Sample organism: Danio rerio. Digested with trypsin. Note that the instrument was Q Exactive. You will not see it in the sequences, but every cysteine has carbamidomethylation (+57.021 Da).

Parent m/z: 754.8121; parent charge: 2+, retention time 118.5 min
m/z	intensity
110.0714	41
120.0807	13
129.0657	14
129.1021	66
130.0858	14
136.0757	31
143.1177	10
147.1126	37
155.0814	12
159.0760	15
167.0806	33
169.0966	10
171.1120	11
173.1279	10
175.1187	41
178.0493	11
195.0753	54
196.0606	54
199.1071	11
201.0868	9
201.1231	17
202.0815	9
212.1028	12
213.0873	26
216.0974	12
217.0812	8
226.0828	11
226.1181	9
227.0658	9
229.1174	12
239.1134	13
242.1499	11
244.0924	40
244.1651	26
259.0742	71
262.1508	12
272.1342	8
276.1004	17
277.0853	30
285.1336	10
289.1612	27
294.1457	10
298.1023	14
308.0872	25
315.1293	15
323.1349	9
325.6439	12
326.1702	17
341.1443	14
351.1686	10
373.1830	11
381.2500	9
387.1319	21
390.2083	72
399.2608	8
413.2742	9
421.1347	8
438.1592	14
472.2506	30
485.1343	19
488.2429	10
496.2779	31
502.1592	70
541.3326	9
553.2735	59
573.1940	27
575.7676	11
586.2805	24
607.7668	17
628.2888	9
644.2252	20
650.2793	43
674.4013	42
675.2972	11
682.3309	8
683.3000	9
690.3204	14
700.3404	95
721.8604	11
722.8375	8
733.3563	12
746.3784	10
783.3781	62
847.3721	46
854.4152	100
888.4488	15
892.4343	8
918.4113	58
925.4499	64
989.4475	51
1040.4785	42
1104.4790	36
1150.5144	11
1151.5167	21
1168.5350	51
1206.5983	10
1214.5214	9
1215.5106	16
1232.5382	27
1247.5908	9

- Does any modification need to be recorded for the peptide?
  Yes: oxidation on M2 and oxidation on M7.

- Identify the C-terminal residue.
  Arginine, R.

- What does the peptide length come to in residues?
  12 amino acid residues.

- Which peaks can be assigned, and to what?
  y1 +R at 175.12, y2 +N at 289.16, y3 +T at 390.21, y4 +Y at 553.27, y5 +F at 700.34, y6 +M(ox) at 847.37, y7 +A at 918.41, y8 +A at 989.45, y9 +D at 1104.48, y10 +Q at 1232.54, b2 +EM(ox) at 277.09, y2-NH3 at 272.13, y3-NH3 at 373.18, y5-H2O at 682.33, y6-CH4SO at 783.38, y7-CH4SO at 854.42, y8-CH4SO at 925.45, y9-CH4SO at 1040.48, y10-CH4SO at 1168.54, y10-H2O at 1214.52, y10-NH3 at 1215.51, y10-H2O(2+) at 607.77, b2-CH4SO at 213.09, b2-H2O at 259.07, b3-CH4SO at 341.14, b3-H2O at 387.13, b4-H2O at 502.16, b5-H2O at 573.19, b6-H2O at 644.23, internal QDA at 315.13, F immonium at 120.08, Y immonium at 136.08

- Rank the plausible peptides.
  EM(ox)QDAAM(ox)FYTNR
Probability: 0.99

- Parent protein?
  Adenylyl cyclase-associated protein (cap1, Q6YBS2), residues 153 to 164.

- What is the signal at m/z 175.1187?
  The ion observed at m/z 175.1187 is y1. It represents the last residue (R), charge 1+.

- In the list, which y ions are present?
  y1, y2, y3, y4, y5, y6, y7, y8, y9 and y10.

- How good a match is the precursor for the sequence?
  We calculate m/z 754.8109, so the error is +1.6 ppm.